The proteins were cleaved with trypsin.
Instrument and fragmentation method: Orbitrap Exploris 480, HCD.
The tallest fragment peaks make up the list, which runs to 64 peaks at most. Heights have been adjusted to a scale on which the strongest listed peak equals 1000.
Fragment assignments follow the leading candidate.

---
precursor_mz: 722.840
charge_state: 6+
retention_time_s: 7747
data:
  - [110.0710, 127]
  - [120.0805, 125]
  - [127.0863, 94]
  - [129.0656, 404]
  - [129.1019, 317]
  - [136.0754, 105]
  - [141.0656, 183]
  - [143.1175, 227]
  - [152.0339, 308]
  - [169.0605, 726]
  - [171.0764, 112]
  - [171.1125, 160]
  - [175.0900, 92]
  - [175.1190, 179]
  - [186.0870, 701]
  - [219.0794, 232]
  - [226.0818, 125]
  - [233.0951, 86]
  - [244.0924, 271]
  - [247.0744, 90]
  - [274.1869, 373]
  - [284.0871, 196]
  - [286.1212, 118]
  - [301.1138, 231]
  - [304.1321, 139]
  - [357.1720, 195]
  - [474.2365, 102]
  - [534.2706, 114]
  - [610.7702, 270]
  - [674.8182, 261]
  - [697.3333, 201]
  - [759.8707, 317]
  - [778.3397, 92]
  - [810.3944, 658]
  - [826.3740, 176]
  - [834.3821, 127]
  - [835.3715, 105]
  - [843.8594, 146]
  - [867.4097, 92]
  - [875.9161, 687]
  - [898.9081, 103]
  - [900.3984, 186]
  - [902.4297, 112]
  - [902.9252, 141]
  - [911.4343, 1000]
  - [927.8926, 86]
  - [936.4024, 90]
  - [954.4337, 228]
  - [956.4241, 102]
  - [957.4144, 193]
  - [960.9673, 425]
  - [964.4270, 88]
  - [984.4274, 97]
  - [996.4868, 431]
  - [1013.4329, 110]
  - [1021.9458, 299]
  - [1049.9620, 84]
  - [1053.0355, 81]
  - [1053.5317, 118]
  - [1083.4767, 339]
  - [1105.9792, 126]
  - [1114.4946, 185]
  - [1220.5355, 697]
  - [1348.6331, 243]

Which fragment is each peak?
Imm-H	110.0710
Imm-Y	136.0754
internal-AV-CO	143.1175
b2-NH3	169.0605
internal-AV	171.1125
y1	175.1190
b2	186.0870
internal-DM-CO	219.0794
internal-MT	233.0951
internal-QD	244.0924
internal-DM	247.0744
y2	274.1869
b3-NH3	284.0871
internal-AMT-H2O	286.1212
b3	301.1138
internal-AMT	304.1321
y4	534.2706
y9^2+	610.7702
y10^2+	674.8182
y5	697.3333
y12^2+	759.8707
y13^2+	810.3944
y6	826.3740
y14-NH3^2+	867.4097
y14^2+	875.9161
y15-H2O^2+	902.4297
y15-NH3^2+	902.9252
y15^2+	911.4343
b16-NH3^2+	927.8926
b16^2+	936.4024
y7	954.4337
y16^2+	960.9673
b17-NH3^2+	984.4274
y17^2+	996.4868
b18^2+	1049.9620
y18^2+	1053.0355
y18^2+ 13C	1053.5317
y8	1083.4767
b19-NH3^2+	1105.9792
y9	1220.5355
y10	1348.6331

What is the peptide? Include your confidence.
{"GQDMETEAHQNKLEEMINELAVAMTAVKHEQEYMEVR": "secure"}

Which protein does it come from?
Transmembrane emp24 domain-containing protein 2 (Tmed2, Q9R0Q3), residues 118 to 154.

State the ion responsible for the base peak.
The peak at m/z 911.4343 is assigned to y15^2+, which represents the last 15 residues (AMTAVKHEQEYMEVR), charge 2+.